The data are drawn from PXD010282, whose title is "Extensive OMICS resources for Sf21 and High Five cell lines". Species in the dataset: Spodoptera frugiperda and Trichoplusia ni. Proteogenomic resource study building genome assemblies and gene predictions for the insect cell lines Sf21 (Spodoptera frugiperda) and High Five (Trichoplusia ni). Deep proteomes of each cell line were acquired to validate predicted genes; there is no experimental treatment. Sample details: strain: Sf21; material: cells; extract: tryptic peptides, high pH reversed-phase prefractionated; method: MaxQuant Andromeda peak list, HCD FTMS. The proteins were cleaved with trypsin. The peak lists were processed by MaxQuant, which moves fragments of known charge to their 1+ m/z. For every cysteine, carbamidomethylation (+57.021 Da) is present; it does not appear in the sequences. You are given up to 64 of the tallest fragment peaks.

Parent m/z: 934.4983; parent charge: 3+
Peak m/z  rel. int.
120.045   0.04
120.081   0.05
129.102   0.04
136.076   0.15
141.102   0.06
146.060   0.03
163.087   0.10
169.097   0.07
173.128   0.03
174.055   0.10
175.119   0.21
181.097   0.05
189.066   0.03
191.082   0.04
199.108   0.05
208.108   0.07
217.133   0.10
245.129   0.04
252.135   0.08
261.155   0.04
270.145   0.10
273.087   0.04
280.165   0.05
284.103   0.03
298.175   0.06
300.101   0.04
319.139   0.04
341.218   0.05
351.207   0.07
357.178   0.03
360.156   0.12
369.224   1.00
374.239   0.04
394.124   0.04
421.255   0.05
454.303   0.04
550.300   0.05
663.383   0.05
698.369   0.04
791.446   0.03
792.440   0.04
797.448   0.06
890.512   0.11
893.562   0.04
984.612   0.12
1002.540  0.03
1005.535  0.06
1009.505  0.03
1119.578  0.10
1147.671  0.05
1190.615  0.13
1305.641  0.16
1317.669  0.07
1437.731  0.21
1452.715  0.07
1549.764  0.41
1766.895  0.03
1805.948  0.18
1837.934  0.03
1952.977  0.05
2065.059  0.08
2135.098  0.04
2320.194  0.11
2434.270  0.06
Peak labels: 141.102 = a_2, 169.097 = b_2, 175.119 = y_1, 252.135 = b_3-H2O, 270.145 = b_3, 280.165 = internal PTV-H2O, 298.175 = internal PTV, 351.207 = b_4-H2O, 357.178 = internal NEL, 369.224 = y_3, 797.448 = y_7, 1805.948 = y_16, 2135.098 = y_19, 2320.194 = y_21
First choice: APTVLNATLDPVRNELNADSLLDPPR (probable)
PTMs: none
Share of listed intensity explained: 38%
Bonds covered: 8 of 25
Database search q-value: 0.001
Order taken from the database: A1-P2, V4-L5, N6-A7, T8-D10, P11-D19, S20-D23